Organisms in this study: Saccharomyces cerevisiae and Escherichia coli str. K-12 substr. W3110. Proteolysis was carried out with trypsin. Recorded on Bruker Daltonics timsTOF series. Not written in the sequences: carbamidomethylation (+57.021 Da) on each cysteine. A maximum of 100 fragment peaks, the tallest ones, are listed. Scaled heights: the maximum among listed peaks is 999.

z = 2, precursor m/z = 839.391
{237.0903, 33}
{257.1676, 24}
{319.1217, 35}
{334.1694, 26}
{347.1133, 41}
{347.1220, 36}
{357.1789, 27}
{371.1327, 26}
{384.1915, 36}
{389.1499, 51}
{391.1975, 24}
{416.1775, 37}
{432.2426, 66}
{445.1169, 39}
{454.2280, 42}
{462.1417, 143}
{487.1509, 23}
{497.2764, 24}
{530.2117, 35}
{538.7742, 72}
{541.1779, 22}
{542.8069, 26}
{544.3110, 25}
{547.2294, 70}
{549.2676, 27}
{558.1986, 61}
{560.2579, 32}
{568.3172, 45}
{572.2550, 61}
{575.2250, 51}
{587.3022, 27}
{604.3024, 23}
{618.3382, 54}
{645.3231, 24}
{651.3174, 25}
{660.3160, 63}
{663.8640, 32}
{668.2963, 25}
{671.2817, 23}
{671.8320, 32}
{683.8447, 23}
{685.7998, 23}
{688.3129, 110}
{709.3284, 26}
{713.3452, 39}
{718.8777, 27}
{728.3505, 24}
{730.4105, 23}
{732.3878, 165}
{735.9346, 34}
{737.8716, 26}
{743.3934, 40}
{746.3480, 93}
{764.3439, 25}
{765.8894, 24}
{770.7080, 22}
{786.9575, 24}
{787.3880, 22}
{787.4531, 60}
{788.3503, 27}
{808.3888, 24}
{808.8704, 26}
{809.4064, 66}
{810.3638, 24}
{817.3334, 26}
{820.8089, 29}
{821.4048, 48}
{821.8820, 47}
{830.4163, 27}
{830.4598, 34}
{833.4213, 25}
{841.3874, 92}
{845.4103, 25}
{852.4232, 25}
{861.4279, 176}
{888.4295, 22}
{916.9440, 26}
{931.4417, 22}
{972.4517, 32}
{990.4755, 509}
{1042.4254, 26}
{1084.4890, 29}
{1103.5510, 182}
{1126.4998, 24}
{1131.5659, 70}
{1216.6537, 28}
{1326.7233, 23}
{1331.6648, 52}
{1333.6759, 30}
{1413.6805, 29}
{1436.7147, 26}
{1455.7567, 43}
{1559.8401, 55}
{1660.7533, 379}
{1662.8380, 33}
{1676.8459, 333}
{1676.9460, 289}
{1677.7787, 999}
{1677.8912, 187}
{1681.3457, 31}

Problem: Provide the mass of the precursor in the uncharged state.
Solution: The neutral mass is 1676.767 Da, from (m/z − 1.00728) × 2.

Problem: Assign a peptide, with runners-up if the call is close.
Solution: WCDLLEENSVDAVK - 99%

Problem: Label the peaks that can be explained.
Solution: y4 = 432.2426 | y6 = 618.3382 | y7 = 732.3878 | y8 = 861.4279 | y9 = 990.4755 | y10 = 1103.5510 | y11 = 1216.6537 | y12 = 1331.6648 | y13++ = 746.3480 | b2 = 347.1133 | b3 = 462.1417 | b4 = 575.2250 | b5 = 688.3129 | y9-H2O = 972.4517 | b8-H2O = 1042.4254 | a2 = 319.1217 | a4 = 547.2294 | a5 = 660.3160 | precursor = 1677.7787 | internal CDL = 389.1499 | internal NSVD = 416.1775

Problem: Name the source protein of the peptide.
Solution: DNA-directed RNA polymerase subunit beta' (rpoC, P0A8T8, Escherichia coli), residues 868 to 881.

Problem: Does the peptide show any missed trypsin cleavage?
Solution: None.

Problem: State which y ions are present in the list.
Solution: y4, y6, y7, y8, y9, y10, y11, y12 and y13.

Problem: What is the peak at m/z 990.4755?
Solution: Assignment for m/z 990.4755: y9, i.e. the last 9 residues (EENSVDAVK), charge 1+.